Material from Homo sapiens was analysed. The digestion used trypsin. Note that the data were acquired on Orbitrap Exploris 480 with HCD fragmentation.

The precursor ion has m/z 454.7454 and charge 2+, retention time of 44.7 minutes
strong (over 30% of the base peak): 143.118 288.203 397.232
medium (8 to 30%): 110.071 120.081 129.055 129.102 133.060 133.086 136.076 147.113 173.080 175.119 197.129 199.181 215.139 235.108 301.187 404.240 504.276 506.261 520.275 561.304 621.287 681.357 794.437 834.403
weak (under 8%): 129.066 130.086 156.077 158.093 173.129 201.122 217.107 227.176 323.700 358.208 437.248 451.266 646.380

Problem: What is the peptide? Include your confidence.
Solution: EFKTDLR
ID confidence: 90%

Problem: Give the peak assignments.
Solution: {"y2": 288.203, "y1": 175.119, "imm F": 120.081, "b5": 621.287, "y4": 504.276, "b4": 506.261, "y1-NH3": 158.093}

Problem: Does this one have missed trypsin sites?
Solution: Cleavage did not occur after K3; the total is 1.

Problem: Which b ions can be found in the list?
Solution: b4 and b5.

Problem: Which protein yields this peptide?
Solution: Histone H3-7 (H3-7, Q5TEC6), residues 78 to 84.

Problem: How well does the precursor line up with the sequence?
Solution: The theoretical m/z is 454.7454, which gives an error of -0.1 ppm.